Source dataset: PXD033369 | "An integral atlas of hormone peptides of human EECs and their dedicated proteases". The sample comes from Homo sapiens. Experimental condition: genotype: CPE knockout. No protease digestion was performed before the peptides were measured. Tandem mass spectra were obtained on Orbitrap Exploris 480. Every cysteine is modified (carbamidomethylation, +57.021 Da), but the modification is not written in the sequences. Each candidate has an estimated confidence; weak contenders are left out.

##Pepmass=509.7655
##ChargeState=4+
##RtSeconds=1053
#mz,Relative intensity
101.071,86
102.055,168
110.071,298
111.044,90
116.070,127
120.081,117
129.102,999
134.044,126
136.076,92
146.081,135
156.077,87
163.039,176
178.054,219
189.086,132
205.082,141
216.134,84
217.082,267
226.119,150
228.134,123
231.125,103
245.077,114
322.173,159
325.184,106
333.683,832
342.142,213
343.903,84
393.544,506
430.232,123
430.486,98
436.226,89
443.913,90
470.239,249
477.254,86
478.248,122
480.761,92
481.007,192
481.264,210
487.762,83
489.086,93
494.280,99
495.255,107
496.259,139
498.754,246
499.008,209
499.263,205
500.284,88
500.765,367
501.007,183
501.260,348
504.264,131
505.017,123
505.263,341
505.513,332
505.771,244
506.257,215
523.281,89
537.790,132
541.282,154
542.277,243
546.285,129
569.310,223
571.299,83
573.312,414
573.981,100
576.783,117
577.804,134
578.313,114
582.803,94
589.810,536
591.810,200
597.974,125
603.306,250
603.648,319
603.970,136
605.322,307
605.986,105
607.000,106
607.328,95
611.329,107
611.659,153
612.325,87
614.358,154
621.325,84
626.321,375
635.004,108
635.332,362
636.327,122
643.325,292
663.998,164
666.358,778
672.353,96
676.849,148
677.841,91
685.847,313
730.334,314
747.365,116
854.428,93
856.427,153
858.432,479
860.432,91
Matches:
  DEERISKPGAVSTPVKHAD | confident, 99%
Calculated mass: 2035.0334 Da
Precursor mass error: -0.3 ppm
Share of listed intensity explained: 48%
Bonds covered: 14 of 18
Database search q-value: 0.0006
Protein match: Tight junction protein 1 (TJP1, Q07157)
Residues: 342-360
Fragment matches: 102.055 (immonium E); 110.071 (immonium H); 134.044 (y1); 189.086 (int ST); 205.082 (y2); 216.134 (int SK); 217.082 (a2); 226.119 (int PGA); 228.134 (int GAV); 245.077 (b2); 333.683 (y6^2); 342.142 (y3); 393.544 (y12^3); 470.239 (y4); 477.254 (y9^2); 478.248 (b8^2); 481.007 (y18^4); 504.264 (y10-NH3^2); 505.263 (precursor-H2O^4); 505.513 (precursor-NH3^4); 541.282 (y11^2); 542.277 (b10^2); 569.310 (y5); 582.803 (b11-H2O^2); 589.810 (y12^2); 591.810 (b11^2); 611.329 (b17^3); 611.659 (b17^3 M+1); 626.321 (b12-H2O^2); 635.004 (b18^3); 635.332 (b12^2); 666.358 (y6); 676.849 (b13-H2O^2); 685.847 (b13^2); 730.334 (b6); 854.428 (y8); 858.432 (b7)